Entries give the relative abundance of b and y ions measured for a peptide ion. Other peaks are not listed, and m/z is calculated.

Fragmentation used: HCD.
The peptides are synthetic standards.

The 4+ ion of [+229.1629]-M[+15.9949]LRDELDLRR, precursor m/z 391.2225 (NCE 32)
175.1190 (I=11.0) y1+
222.6557 (I=100.0) y3++
336.7112 (I=2.0) y5++
377.2056 (I=1.0) b1+
401.2325 (I=2.0) y6++
445.7338 (I=2.0) b5++
458.7460 (I=2.0) y7++
559.7893 (I=9.0) b7++

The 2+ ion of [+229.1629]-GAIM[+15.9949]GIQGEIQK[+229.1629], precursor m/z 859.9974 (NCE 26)
358.2288 (I=50.0) b2+
376.2757 (I=100.0) y1+
471.3128 (I=100.0) b3+
504.3343 (I=50.0) y2+
617.4184 (I=50.0) y3+
788.4538 (I=50.0) b6+
803.4824 (I=50.0) y5+
931.5410 (I=50.0) y6+
1101.6465 (I=50.0) y8+

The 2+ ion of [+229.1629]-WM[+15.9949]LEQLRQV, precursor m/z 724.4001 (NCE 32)
246.1448 (I=20.2) y2+
402.2459 (I=16.0) y3+
416.2495 (I=81.9) b1+
515.3300 (I=14.9) y4+
563.2849 (I=28.7) b2+
601.8313 (I=100.0) b7++
676.3690 (I=23.4) b3+
772.4312 (I=24.5) y6+
805.4116 (I=43.6) b4+
885.5153 (I=38.3) y7+
933.4702 (I=40.4) b5+
1032.5507 (I=28.7) y8+
1046.5542 (I=16.0) b6+

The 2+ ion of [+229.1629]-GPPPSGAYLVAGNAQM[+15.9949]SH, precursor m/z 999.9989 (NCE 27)
156.0768 (I=79.0) y1+
243.1088 (I=61.0) y2+
287.1917 (I=48.0) b1+
384.2444 (I=27.0) b2+
390.1442 (I=41.0) y3+
518.2028 (I=19.0) y4+
589.2399 (I=30.0) y5+
665.3820 (I=13.0) b5+
703.2828 (I=9.0) y6+
722.4034 (I=6.0) b6+
760.3043 (I=42.0) y7+
793.4406 (I=28.0) b7+
808.3803 (I=10.0) y16++
831.3414 (I=55.0) y8+
856.9067 (I=41.0) y17++
930.4098 (I=19.0) y9+
956.5039 (I=39.0) b8+
1043.4939 (I=10.0) y10+
1069.5880 (I=63.0) b9+
1168.6564 (I=100.0) b10+
1206.5571 (I=11.0) y11+
1239.6935 (I=55.0) b11+
1296.7150 (I=22.0) b12+
1410.7579 (I=24.0) b13+
1481.7950 (I=29.0) b14+
1609.8535 (I=23.0) b15+
1756.8889 (I=7.0) b16+

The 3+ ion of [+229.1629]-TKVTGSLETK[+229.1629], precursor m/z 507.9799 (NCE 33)
330.2181 (I=13.0) b4++
358.7289 (I=6.0) b5++
376.2757 (I=64.0) y1+
458.7869 (I=6.0) b7++
459.3128 (I=52.0) b2+
477.3234 (I=100.0) y2+
558.3813 (I=34.0) b3+
606.3660 (I=100.0) y3+
659.4290 (I=15.0) b4+
716.4504 (I=10.0) b5+
719.4501 (I=22.0) y4+
803.4824 (I=18.0) b6+
806.4821 (I=13.0) y5+
863.5035 (I=23.0) y6+
916.5665 (I=6.0) b7+

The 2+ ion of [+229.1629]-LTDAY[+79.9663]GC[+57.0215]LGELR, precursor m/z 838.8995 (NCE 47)
175.1190 (I=100.0) y1+
288.2030 (I=66.0) y2+
343.2543 (I=46.0) b1+
417.2456 (I=4.0) y3+
444.3019 (I=17.0) b2+
474.2671 (I=11.0) y4+
559.3289 (I=65.0) b3+
587.3511 (I=10.0) y5+
630.3660 (I=38.0) b4+
747.3818 (I=4.0) y6+
804.4033 (I=7.0) y7+
873.3957 (I=11.0) b5+
930.4171 (I=7.0) b6+
1090.4478 (I=3.0) b7+
1118.4700 (I=7.0) y9+

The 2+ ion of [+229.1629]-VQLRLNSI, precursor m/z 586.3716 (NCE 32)
132.1019 (I=8.0) y1+
219.1339 (I=44.0) y2+
329.2386 (I=100.0) b1+
333.1768 (I=14.0) y3+
363.7448 (I=69.0) b4++
420.2869 (I=20.0) b5++
457.2972 (I=55.0) b2+
477.3083 (I=57.0) b6++
520.8243 (I=63.0) b7++
570.3813 (I=39.0) b3+
602.3621 (I=15.0) y5+
715.4461 (I=16.0) y6+
726.4824 (I=6.0) b4+
839.5665 (I=6.0) b5+
843.5047 (I=80.0) y7+

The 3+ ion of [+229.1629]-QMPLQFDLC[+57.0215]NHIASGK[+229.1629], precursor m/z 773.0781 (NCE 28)
120.0811 (I=2.0) immonium F
358.2288 (I=13.0) b1+
376.2757 (I=12.0) y1+
421.2583 (I=12.0) y6++
433.2972 (I=15.0) y2+
478.2798 (I=7.0) y7++
489.2693 (I=20.0) b2+
520.3292 (I=27.0) y3+
558.2951 (I=10.0) y8++
591.3663 (I=100.0) y4+
614.8371 (I=25.0) y9++
672.3506 (I=3.0) y10++
699.4061 (I=9.0) b4+
704.4504 (I=38.0) y5+
745.8848 (I=10.0) y11++
807.3919 (I=54.0) b11++
827.4647 (I=9.0) b5+
841.5093 (I=7.0) y6+
863.9340 (I=34.0) b12++
899.4525 (I=9.0) b13++
914.9825 (I=11.0) y14++
942.9685 (I=6.0) b14++
955.5522 (I=3.0) y7+
974.5331 (I=3.0) b6+
980.5027 (I=3.0) y15++
1089.5601 (I=16.0) b7+
1115.5829 (I=2.0) y8+
1202.6440 (I=6.0) b8+
1362.6748 (I=2.0) b9+
1476.7177 (I=5.0) b10+

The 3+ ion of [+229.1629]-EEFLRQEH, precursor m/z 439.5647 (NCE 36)
156.0768 (I=100.0) y1+
359.2128 (I=34.0) b1+
452.7581 (I=50.0) b5++
488.2554 (I=83.0) b2+
516.7874 (I=18.0) b6++
569.2791 (I=9.0) y4+
581.3087 (I=44.0) b7++
635.3238 (I=57.0) b3+
682.3631 (I=10.0) y5+
748.4079 (I=27.0) b4+
829.4315 (I=11.0) y6+
958.4741 (I=13.0) y7+

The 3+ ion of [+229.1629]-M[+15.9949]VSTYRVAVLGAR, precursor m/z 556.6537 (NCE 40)
175.1190 (I=100.0) y1+
246.1561 (I=3.0) y2+
303.1775 (I=15.0) y3+
377.2056 (I=4.0) b1+
416.2616 (I=26.0) y4+
421.2720 (I=3.0) y8++
476.2740 (I=4.0) b2+
502.8036 (I=22.0) y9++
515.3300 (I=27.0) y5+
553.3275 (I=12.0) y10++
563.3060 (I=6.0) b3+
577.3155 (I=6.0) b8++
586.3671 (I=52.0) y6+
596.8435 (I=9.0) y11++
626.8497 (I=5.0) b9++
646.3777 (I=30.0) y12++
664.3537 (I=8.0) b4+
685.4355 (I=45.0) y7+
711.9025 (I=3.0) b11++
747.4210 (I=5.0) b12++

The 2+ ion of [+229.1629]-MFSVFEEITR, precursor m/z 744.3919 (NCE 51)
175.1190 (I=79.0) y1+
276.1666 (I=16.0) y2+
361.2107 (I=70.0) b1+
389.2507 (I=16.0) y3+
508.2791 (I=51.0) b2+
518.2933 (I=12.0) y4+
595.3112 (I=100.0) b3+
647.3359 (I=2.0) y5+
694.3796 (I=46.0) b4+
794.4043 (I=4.0) y6+
841.4479 (I=14.0) b5+
893.4727 (I=1.0) y7+
970.4905 (I=5.0) b6+
980.5048 (I=1.0) y8+

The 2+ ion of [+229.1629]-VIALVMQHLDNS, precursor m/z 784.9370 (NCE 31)
220.0928 (I=6.0) y2+
329.2386 (I=41.0) b1+
335.1198 (I=3.0) y3+
442.3227 (I=23.0) b2+
448.2038 (I=6.0) y4+
513.3598 (I=33.0) b3+
561.3387 (I=84.0) b8++
585.2627 (I=52.0) y5+
617.8808 (I=23.0) b9++
626.4438 (I=60.0) b4+
675.3943 (I=37.0) b10++
713.3213 (I=6.0) y6+
725.5123 (I=100.0) b5+
844.3618 (I=6.0) y7+
856.5527 (I=38.0) b6+
943.4302 (I=3.0) y8+
984.6113 (I=58.0) b7+

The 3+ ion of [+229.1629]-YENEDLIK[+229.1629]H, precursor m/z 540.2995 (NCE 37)
156.0768 (I=51.0) y1+
257.1710 (I=12.0) y2++
313.7130 (I=7.0) y3++
370.2550 (I=7.0) y4++
393.2336 (I=15.0) b1+
427.7685 (I=2.0) y5++
513.3347 (I=62.0) y2+
522.2761 (I=24.0) b2+
626.4187 (I=17.0) y3+
636.3190 (I=28.0) b3+
732.4109 (I=18.0) b8++
739.5027 (I=4.0) y4+
765.3616 (I=15.0) b4+
854.5297 (I=3.0) y5+
880.3886 (I=100.0) b5+
993.4727 (I=27.0) b6+
1106.5568 (I=8.0) b7+

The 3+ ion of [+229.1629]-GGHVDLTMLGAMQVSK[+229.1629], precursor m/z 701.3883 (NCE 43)
241.1397 (I=12.0) b3++
287.1917 (I=1.0) b1+
290.6739 (I=8.0) b4++
344.2131 (I=4.0) b2+
348.1873 (I=100.0) b5++
376.2757 (I=18.0) y1+
404.7294 (I=22.0) b6++
446.7598 (I=29.0) y6++
455.2532 (I=29.0) b7++
463.3078 (I=39.0) y2+
481.2720 (I=28.0) b3+
520.7734 (I=5.0) b8++
562.3762 (I=17.0) y3+
577.3155 (I=1.0) b9++
580.3405 (I=7.0) b4+
605.8262 (I=3.0) b10++
690.4348 (I=7.0) y4+
695.3674 (I=15.0) b5+
808.4515 (I=3.0) b6+
821.4752 (I=3.0) y5+
892.5123 (I=2.0) y6+
909.4991 (I=3.0) b7+
949.5338 (I=3.0) y7+
1040.5397 (I=1.0) b8+